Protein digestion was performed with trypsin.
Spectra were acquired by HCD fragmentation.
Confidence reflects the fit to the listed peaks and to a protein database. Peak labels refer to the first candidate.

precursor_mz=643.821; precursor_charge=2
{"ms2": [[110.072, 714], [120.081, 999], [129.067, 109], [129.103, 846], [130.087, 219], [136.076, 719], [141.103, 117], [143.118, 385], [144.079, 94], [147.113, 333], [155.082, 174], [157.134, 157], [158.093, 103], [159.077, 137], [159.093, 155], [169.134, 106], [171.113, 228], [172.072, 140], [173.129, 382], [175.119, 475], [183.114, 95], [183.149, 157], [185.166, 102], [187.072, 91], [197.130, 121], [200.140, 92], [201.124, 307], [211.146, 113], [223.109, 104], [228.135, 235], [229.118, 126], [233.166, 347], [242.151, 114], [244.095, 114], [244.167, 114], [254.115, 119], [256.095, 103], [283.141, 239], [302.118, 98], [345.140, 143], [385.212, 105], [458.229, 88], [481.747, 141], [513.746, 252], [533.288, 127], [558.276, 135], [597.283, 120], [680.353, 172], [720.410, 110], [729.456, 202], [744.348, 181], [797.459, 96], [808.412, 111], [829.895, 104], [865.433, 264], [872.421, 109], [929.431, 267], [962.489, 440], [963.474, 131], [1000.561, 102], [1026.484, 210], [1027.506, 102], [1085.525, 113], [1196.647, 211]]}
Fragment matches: y1 175.12 | y5 597.28 | y6 744.35 | y8 929.43 | y9 1026.48 | y9++ 513.75 | y1-NH3 158.09 | y5-CH4SO 533.29 | y6-CH4SO 680.35 | y7-CH4SO 808.41 | y8-CH4SO 865.43 | y9-CH4SO 962.49 | y9-CH4SO++ 481.75 | a2 233.17 | int PGQ 283.14 | F immonium 120.08
Ranking:
1. IFPGQFFM[+15.9949]AGR [99%]
Elemental formula: C61H87N15O14S
Calculated monoisotopic mass: 1285.6278 Da
Intensity explained: 33%
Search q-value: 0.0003
Residues whose order the peaks leave open: I1-F2, G4-Q5, F7-G10